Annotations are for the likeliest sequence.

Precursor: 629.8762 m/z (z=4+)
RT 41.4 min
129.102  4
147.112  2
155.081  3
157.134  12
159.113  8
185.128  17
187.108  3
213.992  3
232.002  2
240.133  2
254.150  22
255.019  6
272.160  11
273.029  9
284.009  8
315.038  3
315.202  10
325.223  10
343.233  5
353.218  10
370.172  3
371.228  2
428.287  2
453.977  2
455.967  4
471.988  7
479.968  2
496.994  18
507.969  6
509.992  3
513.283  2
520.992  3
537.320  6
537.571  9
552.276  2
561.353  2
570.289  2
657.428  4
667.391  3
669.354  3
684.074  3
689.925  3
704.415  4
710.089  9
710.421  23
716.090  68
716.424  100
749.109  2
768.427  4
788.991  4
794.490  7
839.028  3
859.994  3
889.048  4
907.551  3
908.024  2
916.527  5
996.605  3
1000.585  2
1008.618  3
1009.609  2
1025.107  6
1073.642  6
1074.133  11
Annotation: y1-H2O (129.102); y1 (147.112); a2 (157.134); b2 (185.128); b3-H2O (254.150); b3 (272.160); y3 (315.202); a4 (343.233); b4-H2O (353.218); PGSQ internal (370.172); b4 (371.228); y4 (428.287); y10++ (561.353); PGSQTV internal (570.289); y6 (657.428); y12++ (689.925); y20+++ (716.090); y20+++ isotope (716.424); y21+++ (749.109); y14++ (788.991); y7 (794.490); y16++ (889.048); y9 (1008.618); y19++ (1025.107); y20++ (1073.642)
Candidates, best first:
#1 LASVPGSQTVVVKEITIHTKLPAK 99%
Modifications: none
Monoisotopic mass: 2515.4738 Da
Error: +0.8 ppm
Cleavages seen: 14 of 23
Precursor neutral mass: 2515.476 Da

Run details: The sample material stems from Homo sapiens. Proteins were subjected to digestion with trypsin. Peptide fragmentation: HCD.